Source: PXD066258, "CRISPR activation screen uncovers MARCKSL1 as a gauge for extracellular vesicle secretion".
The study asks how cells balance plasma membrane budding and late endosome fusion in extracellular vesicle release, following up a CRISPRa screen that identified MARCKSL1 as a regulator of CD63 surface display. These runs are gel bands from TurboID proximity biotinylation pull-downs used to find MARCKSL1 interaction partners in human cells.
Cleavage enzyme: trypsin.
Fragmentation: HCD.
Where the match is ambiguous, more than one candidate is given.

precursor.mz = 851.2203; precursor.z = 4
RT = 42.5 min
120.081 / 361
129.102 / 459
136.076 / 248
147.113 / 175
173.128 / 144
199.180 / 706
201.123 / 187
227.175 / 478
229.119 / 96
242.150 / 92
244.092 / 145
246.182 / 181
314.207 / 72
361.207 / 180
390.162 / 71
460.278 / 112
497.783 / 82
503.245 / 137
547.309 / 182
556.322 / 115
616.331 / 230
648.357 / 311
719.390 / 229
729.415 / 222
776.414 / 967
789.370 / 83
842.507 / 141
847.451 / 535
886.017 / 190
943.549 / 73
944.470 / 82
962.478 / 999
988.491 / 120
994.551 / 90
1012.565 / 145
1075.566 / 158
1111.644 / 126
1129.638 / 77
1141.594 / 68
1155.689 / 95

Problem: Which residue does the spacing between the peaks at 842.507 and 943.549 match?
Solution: Observed difference: 101.042. Matching residue: threonine (T). Residue mass: 101.048.

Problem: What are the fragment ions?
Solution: 147.113 y1 +K; 246.182 y2 +V; 361.207 y3 +D; 460.278 y4 +V; 547.309 y5 +S; 648.357 y6 +T; 719.390 y7 +A; 776.414 y8 +G; 847.451 y9 +A; 962.478 y10 +D; 1075.566 y11 +L; 227.175 b2 +LL; 314.207 b3 +S; 616.331 b6 +SSQ; 729.415 b7 +I; 842.507 b8 +I; 943.549 b9 +T; 1129.638 b11 +SV; 886.017 b17^2; 129.102 y1-18; 944.470 y10-18; 1012.565 b10-18; 1111.644 b11-18; 199.180 a2; 173.128 LS-28 internal; 201.123 LS internal; 229.119 LD internal; 242.150 QI internal; 244.092 EN internal; 390.162 SSSQ internal

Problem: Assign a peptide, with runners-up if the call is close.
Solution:
1. LLSSSQIITSVVSVVKELIENSLDAGATSVDVK [near certain]

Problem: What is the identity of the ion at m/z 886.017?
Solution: The peak at m/z 886.017 belongs to b17^2, i.e. the first 17 residues (LLSSSQIITSVVSVVKE), charge 2+.

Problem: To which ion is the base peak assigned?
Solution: Ion y10 is the peak at m/z 962.478: the last 10 residues (DAGATSVDVK), charge 1+.